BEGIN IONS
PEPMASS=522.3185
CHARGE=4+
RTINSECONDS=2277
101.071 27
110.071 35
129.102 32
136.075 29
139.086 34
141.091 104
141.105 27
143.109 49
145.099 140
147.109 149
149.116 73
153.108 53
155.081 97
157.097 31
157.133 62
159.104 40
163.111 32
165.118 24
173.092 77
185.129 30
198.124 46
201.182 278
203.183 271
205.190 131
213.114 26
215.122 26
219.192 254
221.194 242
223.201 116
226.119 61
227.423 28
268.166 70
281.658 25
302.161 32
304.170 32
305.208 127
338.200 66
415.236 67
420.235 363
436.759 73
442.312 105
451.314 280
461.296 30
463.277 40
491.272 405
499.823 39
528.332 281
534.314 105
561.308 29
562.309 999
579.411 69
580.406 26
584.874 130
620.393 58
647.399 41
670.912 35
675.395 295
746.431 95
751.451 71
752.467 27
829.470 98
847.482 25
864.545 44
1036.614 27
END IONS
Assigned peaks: y1 +K[+304.2054] = 451.314 | y2^2 +K[+304.2054] = 442.312 | y3^2 +D = 499.823 | y4^2 +G = 528.332 | y5^2 +L = 584.874 | y6^2 +A = 620.393 | y7^2 +T = 670.912 | b1 +[+304.2054]-D = 420.235 | b2 +A = 491.272 | b3 +A = 562.309 | b4 +L = 675.395 | b5 +A = 746.431 | b6 +T = 847.482 | b6-H2O = 829.470 | a2 = 463.277 | a3 = 534.314 | a4 = 647.399 | int(AT-H2O) = 155.081 | int(AL-CO) = 157.133 | int(AT) = 173.092 | int(AL) = 185.129 | intact tag = 305.208
Interpretation: [+304.2054]-DAALATALGDK[+304.2054]K[+304.2054]
Confidence in the match: 99%
Close rivals: none close
Mods: an iTRAQ 8-plex tag on the N-terminus, an iTRAQ 8-plex tag on K11 and an iTRAQ 8-plex tag on K12 | Formula: C71[13C]21H160N23[15N]3O27 | Theoretical neutral mass: 2085.2562 Da | Precursor error: -5.4 ppm | Backbone bonds with an ion: 11 of 11 | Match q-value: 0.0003 | Measured neutral mass: 2085.245 Da | Residues the ladder does not order: none

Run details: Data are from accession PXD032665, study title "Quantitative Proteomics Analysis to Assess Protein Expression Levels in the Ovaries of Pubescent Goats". Derived from Capra hircus. Sample details: strain: Anhui white goat; material: ovary; itraq mix: prepubertal and pubertal ovaries. Enzyme used for proteolysis: trypsin. Spectra from Q Exactive HF.